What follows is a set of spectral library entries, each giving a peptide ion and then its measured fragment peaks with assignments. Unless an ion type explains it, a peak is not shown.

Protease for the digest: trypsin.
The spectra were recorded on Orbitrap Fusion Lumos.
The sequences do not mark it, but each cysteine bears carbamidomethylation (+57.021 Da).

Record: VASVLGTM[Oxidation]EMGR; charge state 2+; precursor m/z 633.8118
143.118	206	a2
158.092	25	y1-NH3
159.076	33	int AS
159.113	201	int SV-CO
171.113	297	b2
175.119	108	y1
185.165	44	int VL-CO
187.107	107	int SV
213.160	51	int VL
232.140	62	y2
240.134	522	b3-H2O
258.144	351	b3
282.180	24	int SVL-H2O
300.190	57	int SVL
329.219	90	a4
339.202	261	b4-H2O
357.211	61	b4
361.651	20	y6-H2O++
363.180	87	y3
371.228	100	int ASVL
442.304	21	a5
470.297	17	b5
492.222	54	y4
575.262	35	y5-CH4SO
639.254	83	y5
676.307	106	y6-CH4SO
733.325	891	y7-CH4SO
740.304	128	y6
779.313	156	y7-H2O
797.326	999	y7
846.412	759	y8-CH4SO
892.399	158	y8-H2O
910.409	808	y8
945.479	56	y9-CH4SO
1009.479	78	y9
1032.511	291	y10-CH4SO
1096.511	194	y10
1103.546	92	y11-CH4SO
1167.552	29	y11
Estimated probability: 99%